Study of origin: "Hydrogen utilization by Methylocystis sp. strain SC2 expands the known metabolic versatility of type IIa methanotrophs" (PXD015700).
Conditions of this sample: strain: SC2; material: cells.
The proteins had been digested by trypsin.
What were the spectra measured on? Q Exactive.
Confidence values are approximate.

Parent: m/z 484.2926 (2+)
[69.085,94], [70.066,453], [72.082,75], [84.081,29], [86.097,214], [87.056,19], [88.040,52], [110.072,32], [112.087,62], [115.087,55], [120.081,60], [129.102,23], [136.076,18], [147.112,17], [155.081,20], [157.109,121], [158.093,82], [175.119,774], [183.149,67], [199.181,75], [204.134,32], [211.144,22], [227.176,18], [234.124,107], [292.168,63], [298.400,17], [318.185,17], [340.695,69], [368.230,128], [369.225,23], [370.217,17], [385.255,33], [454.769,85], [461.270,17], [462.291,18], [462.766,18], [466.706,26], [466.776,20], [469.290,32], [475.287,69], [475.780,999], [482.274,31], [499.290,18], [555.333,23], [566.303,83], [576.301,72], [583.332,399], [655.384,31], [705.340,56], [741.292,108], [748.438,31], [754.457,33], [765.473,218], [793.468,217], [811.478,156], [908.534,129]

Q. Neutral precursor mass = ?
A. 966.571 Da, the result of (m/z minus 1.00728) times 2.

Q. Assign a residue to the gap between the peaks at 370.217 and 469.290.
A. The gap is 99.073, which matches valine (V), residue mass 99.068.

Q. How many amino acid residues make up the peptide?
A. Residue count: 9.

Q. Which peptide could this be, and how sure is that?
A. RGVGVNPLR (0.99)

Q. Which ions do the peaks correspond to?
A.
70.07  P immonium
72.08  V immonium
86.10  L/I immonium
87.06  N immonium
112.09  R-NH3 immonium
157.11  y1-H2O
158.09  y1-NH3
175.12  y1
183.15  int PL-CO
211.14  int PL
292.17  b6²⁺
340.70  b7²⁺
368.23  y3-NH3
370.22  b4
385.26  y3
469.29  b5
475.29  precursor-H2O²⁺
475.78  precursor-NH3²⁺
482.27  y4-NH3
555.33  a6
566.30  b6-NH3
583.33  b6
655.38  y6
754.46  y7
765.47  a8
793.47  b8
811.48  y8

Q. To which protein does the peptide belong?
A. Formate dehydrogenase subunit alpha (fdsA, A0A9W6LR54, Methylocystis echinoides), residues 576 to 584; number of other genes with the same peptide: 3.